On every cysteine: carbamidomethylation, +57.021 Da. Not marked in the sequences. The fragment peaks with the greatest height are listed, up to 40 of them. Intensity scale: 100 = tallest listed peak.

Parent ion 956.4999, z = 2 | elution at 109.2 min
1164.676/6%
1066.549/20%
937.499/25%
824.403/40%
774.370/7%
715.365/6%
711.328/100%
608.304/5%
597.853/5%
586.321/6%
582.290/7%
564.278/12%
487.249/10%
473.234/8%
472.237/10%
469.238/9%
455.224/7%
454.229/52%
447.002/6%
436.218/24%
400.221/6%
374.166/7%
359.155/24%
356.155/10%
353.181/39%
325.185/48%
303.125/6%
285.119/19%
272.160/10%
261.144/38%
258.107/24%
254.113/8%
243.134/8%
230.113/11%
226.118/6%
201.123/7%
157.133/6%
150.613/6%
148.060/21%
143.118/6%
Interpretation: [Gln->pyro-Glu]-QAAVTQELLEIVSGASALE
Estimated confidence: confident, 99%
PTMs: cyclisation to pyroglutamate on the N-terminus; Chemical formula: C83H138N20O31; Monoisotopic mass: 1910.9837 Da; Precursor mass error: +0.8 ppm; Explained intensity: 75%; Bonds covered: 9 of 18; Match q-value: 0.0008; Protein: ATP synthase gamma chain, chloroplastic (AtpC, B7G0M9)
Assigned peaks:
ion	m/z
y1	148.060
int. VT	201.123
a3	226.118
int. TQ	230.113
y2-H2O	243.134
b3	254.113
int. QE	258.107
y2	261.144
int. AVT	272.160
a4	325.185
b4	353.181
int. TQE	359.155
int. AVTQ	400.221
b5-H2O	436.218
b5	454.229
y5-H2O	472.237
b6-H2O	564.278
b6	582.290
b7	711.328
y8-H2O	715.365
b9	937.499
b10	1066.549

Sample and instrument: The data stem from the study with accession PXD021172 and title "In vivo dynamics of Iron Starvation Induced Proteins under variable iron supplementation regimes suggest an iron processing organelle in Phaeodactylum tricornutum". This sample is of Phaeodactylum tricornutum origin. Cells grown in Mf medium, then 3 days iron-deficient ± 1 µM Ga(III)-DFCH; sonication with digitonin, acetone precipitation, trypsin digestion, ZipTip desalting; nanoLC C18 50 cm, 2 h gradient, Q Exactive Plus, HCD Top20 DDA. Recorded for this sample: material: cells. The digesting enzyme was trypsin. For these measurements the instrument was Q Exactive Plus.